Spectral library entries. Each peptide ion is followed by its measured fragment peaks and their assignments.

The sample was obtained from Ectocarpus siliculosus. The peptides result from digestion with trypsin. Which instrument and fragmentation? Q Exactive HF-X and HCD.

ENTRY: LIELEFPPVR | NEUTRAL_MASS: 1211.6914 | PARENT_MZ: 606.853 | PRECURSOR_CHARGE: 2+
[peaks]
86.097 = 100 L/I immonium, 199.180 = 98 a2,
986.530 = 52 y8, 468.292 = 50 y4,
227.175 = 46 b2, 615.360 = 39 y5,
120.081 = 37 F immonium, 744.403 = 29 y6,
857.488 = 28 y7, 356.217 = 26 b3,
243.133 = 19 internal-IE, 202.107 = 19,
136.076 = 18, 175.119 = 18 y1,
215.139 = 16 internal-IE-CO, 129.102 = 15,
123.117 = 13, 102.055 = 11 E immonium,
147.113 = 10, 84.081 = 10,
110.072 = 8, 451.268 = 8 y4-NH3,
157.134 = 7, 771.461 = 7,
197.128 = 7 internal-PV, 225.124 = 7 internal-IE-H2O,
372.176 = 7 internal-ELE, 968.522 = 6 y8-H2O,
130.086 = 6, 143.094 = 5,
371.240 = 5 y3, 485.267 = 5,
159.092 = 5, 234.650 = 5,
354.164 = 5 internal-ELE-H2O, 284.683 = 5,
84.045 = 5 E-H2O immonium, 284.187 = 5,
185.129 = 5, 201.123 = 5,
101.071 = 4, 690.377 = 4,
183.149 = 4, 324.217 = 3,
235.107 = 3, 143.118 = 3,
246.181 = 3, 185.164 = 3,
217.081 = 3, 129.066 = 3,
173.128 = 3, 211.144 = 3,
169.133 = 3 internal-PV-CO, 226.119 = 3,
695.339 = 3, 187.144 = 3,
526.288 = 3, 294.180 = 3 internal-PPV,
171.113 = 3, 217.134 = 3,
932.503 = 3, 104.053 = 3,
135.080 = 3, 267.148 = 3
$$$$
ID confidence: very strong, 99%

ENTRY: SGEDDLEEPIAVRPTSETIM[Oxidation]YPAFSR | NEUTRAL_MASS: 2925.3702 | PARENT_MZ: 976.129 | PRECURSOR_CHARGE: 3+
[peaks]
1026.531 = 100 y18^2, 1155.581 = 53 y20^2,
1091.053 = 42 y19^2, 994.534 = 40 y18-CH4SO^2,
1212.615 = 23, 504.156 = 21 b5,
1123.577 = 21 y20-CH4SO^2, 486.145 = 18 b5-H2O,
1059.055 = 17 y19-CH4SO^2, 921.465 = 16 y16^2,
1212.126 = 14 y21^2, 836.410 = 12 y14^2,
389.130 = 11 b4, 1327.145 = 11 y23^2,
1269.632 = 10 y22^2, 617.238 = 10 b6,
274.102 = 10 b3, 599.227 = 9 b6-H2O,
262.150 = 9 y2, 746.282 = 9 b7,
577.309 = 9 y5, 1082.556 = 8,
875.317 = 8 b8, 728.267 = 8 b7-H2O,
1146.574 = 7 y20-H2O^2, 885.944 = 7 y15^2,
589.245 = 6 a6, 1180.124 = 6 y21-CH4SO^2,
1295.153 = 6, 887.406 = 6 y7,
705.356 = 6, 1078.457 = 6,
740.372 = 6 y6, 1411.641 = 5,
468.136 = 5, 857.307 = 5 b8-H2O,
1191.560 = 5, 1238.624 = 5,
889.467 = 5 y16-CH4SO^2, 458.146 = 5,
571.232 = 5, 547.283 = 4,
1171.626 = 4, 1237.639 = 4,
302.097 = 4 internal-GED, 978.512 = 4,
393.140 = 4, 572.214 = 4,
970.474 = 4, 417.125 = 4 internal-GEDD,
1082.040 = 4 y19-H2O^2, 967.936 = 4,
201.123 = 4, 245.076 = 4 internal-ED,
1328.618 = 4, 1062.502 = 4,
935.482 = 4, 1515.723 = 4 y13,
377.178 = 4, 1101.529 = 4 y9,
473.184 = 4 internal-EDDL, 1018.541 = 4,
1060.462 = 4, 946.458 = 4
$$$$
ID confidence: very strong, 99%

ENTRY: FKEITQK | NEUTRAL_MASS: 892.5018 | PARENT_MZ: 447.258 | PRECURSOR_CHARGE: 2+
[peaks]
129.103 = 100 y1-H2O, 361.027 = 60,
120.081 = 32 F immonium, 618.346 = 29 y5,
343.016 = 17, 359.029 = 16,
147.113 = 14 y1, 373.724 = 14 y6^2,
84.081 = 13 K-NH3 immonium, 276.171 = 11 b2,
376.220 = 11 y3, 73.048 = 10,
149.045 = 9, 167.056 = 8,
91.058 = 8, 365.212 = 7 y6-NH3^2,
130.087 = 6 y1-NH3, 489.303 = 6 y4,
600.336 = 6 y5-H2O, 258.145 = 5 y2-NH3,
275.172 = 5 y2, 405.214 = 5 b3,
431.086 = 5, 230.114 = 5,
341.018 = 4, 175.119 = 4,
110.072 = 4, 86.097 = 4 L/I immonium,
240.133 = 4, 257.161 = 3 y2-H2O,
231.150 = 3, 223.065 = 3,
601.330 = 3 b5-H2O, 746.441 = 3 y6,
225.043 = 3, 70.066 = 3,
259.145 = 3 b2-NH3, 169.052 = 3,
187.072 = 3, 101.071 = 3 Q immonium,
151.042 = 3, 215.139 = 3,
72.082 = 3, 243.135 = 2,
215.913 = 2, 438.749 = 2 precursor-NH3^2,
84.045 = 2 E-H2O immonium, 326.985 = 2,
227.042 = 2, 102.055 = 2 E immonium,
326.171 = 2, 168.056 = 2,
74.061 = 2 T immonium, 150.045 = 2,
344.996 = 2, 387.202 = 2 b3-H2O,
518.300 = 2 b4, 286.141 = 2,
197.129 = 1, 399.225 = 1,
136.076 = 1, 101.108 = 1 K immonium,
225.124 = 1, 429.741 = 1
$$$$
ID confidence: very strong, 99%

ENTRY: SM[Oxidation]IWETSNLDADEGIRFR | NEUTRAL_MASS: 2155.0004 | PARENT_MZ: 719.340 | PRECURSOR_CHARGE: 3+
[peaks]
904.934 = 100 y15^2, 235.075 = 95 b2,
961.474 = 80 y16^2, 811.893 = 58 y14^2,
747.371 = 43 y13^2, 154.050 = 42,
714.882 = 36, 715.130 = 29,
348.159 = 29 b3, 482.255 = 20 y8^2,
714.632 = 19, 777.439 = 19 y6,
892.487 = 18, 200.038 = 15,
799.934 = 15, 218.048 = 15,
802.884 = 14 y14-H2O^2, 896.424 = 14 y15-NH3^2,
696.846 = 14 y12^2, 175.120 = 13 y1,
963.490 = 13, 202.107 = 13,
171.077 = 12 b2-CH4SO, 159.091 = 11 W immonium,
887.399 = 10, 389.224 = 10 y6^2,
832.421 = 10, 221.129 = 9,
218.150 = 9, 828.434 = 9,
201.123 = 8 internal-LD-CO, 272.174 = 8 internal-IW-CO,
713.345 = 8 precursor-H2O^3, 882.473 = 8,
715.619 = 8, 789.411 = 8,
895.930 = 7 y15-H2O^2, 827.411 = 7,
653.334 = 7 y11^2, 863.374 = 7,
698.345 = 7, 948.524 = 6,
300.171 = 6 internal-IW, 710.371 = 6,
1061.505 = 6 y9-NH3, 953.469 = 6,
229.118 = 6 internal-LD, 761.389 = 6,
374.241 = 6, 952.482 = 6,
534.235 = 6 b4, 955.980 = 6,
828.756 = 5, 753.881 = 5,
648.394 = 5 y5, 284.161 = 5 b3-CH4SO,
946.484 = 5 y8-NH3, 470.243 = 5 b4-CH4SO,
846.922 = 5, 699.794 = 5,
828.096 = 5, 249.125 = 5,
200.140 = 5, 760.409 = 5 y6-NH3
$$$$
ID confidence: very strong, 99%

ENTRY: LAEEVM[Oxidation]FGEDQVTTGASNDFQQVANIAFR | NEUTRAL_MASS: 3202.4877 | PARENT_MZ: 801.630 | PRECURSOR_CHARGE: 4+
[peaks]
691.388 = 100 y6, 790.461 = 56 y7,
918.520 = 53 y8, 393.223 = 40 y3,
620.351 = 40 y5, 688.353 = 29,
1046.575 = 28 y9, 1099.536 = 27,
689.311 = 26 b6, 1150.549 = 25,
1021.495 = 24, 1265.532 = 24 b11,
874.426 = 23, 1116.606 = 20,
912.458 = 19, 542.276 = 18 b5,
322.188 = 17 y2, 973.477 = 17,
443.212 = 17 b4, 551.290 = 17,
612.254 = 17, 1193.578 = 17,
584.255 = 17, 1102.530 = 17,
1100.523 = 16, 283.143 = 16,
1115.578 = 15, 1022.462 = 15 b9,
793.878 = 15, 1098.531 = 14,
725.333 = 14, 836.384 = 14 b7,
302.276 = 14, 506.307 = 14 y4,
626.275 = 14, 959.449 = 14,
1247.534 = 14 b11-H2O, 920.490 = 13,
773.401 = 12, 480.252 = 12,
711.322 = 12, 1029.521 = 11,
901.475 = 11 y8-NH3, 1308.646 = 11 y11,
299.098 = 11, 243.133 = 11,
228.134 = 11 internal-QV, 872.403 = 11,
1117.588 = 11, 972.475 = 11,
793.386 = 10, 1023.443 = 10,
1300.698 = 10, 1137.485 = 10 b10,
811.403 = 10, 1156.539 = 10,
1229.672 = 10, 1054.473 = 10,
455.209 = 10, 242.113 = 10,
427.216 = 10, 955.463 = 10,
314.169 = 9 b3, 1157.570 = 9
$$$$
ID confidence: very strong, 99%